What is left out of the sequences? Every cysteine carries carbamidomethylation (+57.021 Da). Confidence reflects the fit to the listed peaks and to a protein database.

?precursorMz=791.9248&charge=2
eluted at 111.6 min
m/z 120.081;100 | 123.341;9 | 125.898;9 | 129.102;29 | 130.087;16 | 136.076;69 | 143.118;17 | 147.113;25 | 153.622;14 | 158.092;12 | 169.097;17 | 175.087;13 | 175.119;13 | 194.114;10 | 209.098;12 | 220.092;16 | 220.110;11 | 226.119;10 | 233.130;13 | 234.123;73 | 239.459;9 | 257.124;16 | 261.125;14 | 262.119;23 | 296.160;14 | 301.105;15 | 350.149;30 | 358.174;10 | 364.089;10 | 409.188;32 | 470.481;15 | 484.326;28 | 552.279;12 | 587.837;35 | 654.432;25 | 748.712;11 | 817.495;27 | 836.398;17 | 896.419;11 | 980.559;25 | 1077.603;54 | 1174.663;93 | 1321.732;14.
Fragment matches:
* 175.12 = y1 +R
* 484.33 = y4 +PLV
* 654.43 = y6 +AV
* 817.50 = y7 +Y
* 980.56 = y8 +Y
* 1077.60 = y9 +P
* 1174.66 = y10 +P
* 587.84 = y10^2
* 1321.73 = y11 +F
* 262.12 = b2 +NF
* 409.19 = b3 +F
* 158.09 = y1-NH3
* 234.12 = a2
* 233.13 = int(PY-CO)
* 261.13 = int(PY)
* 120.08 = imm. F
* 136.08 = imm. Y
Proposed sequence: NFFPPYYAVPLVR
Assignment confidence: very strong
Alternatives: none
Modified residues: none | Calculated monoisotopic mass: 1581.8344 Da | Explained intensity: 63% | Bond coverage: 8 of 12 | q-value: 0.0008 | Measured neutral mass: 1581.835 Da | Stretches of unproven order: N1-F2, A8-V9, P10-V12

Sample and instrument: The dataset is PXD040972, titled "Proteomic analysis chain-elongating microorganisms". Experimental condition: organism: Clostridium kluyveri-dominated enrichment culture; material: cell pellet; medium: mineral medium. Protein digestion was performed with trypsin. MS instrument: Q Exactive | fragmentation: HCD.